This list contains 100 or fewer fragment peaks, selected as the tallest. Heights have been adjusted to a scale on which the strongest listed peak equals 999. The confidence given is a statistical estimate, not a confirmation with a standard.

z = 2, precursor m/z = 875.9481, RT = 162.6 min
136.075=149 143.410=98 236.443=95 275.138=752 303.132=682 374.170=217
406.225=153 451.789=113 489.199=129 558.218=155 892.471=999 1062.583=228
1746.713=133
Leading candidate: [+26.0157]-EFADSLGIPFLETSAK
P(correct): 0.40
Lower-ranked matches: n/a
Observed mass: 1749.882 Da
Assignments:
- 275.138: a2
- 303.132: b2
- 374.170: b3
- 406.225: y4
- 489.199: b4
- 558.218: b5-H2O
- 892.471: y8
- 1062.583: y10

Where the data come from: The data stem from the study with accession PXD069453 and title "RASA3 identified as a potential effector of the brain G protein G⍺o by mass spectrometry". Sample origin: Mus musculus. Experimental condition: material: whole brain lysate immunoprecipitate; treatment: anti-Gαo IP, GDP; dose: 100 µM nucleotide; extract: gel plug in-gel tryptic digest. The protease here was trypsin. Spectra were acquired by HCD fragmentation; the instrument was Q Exactive Plus.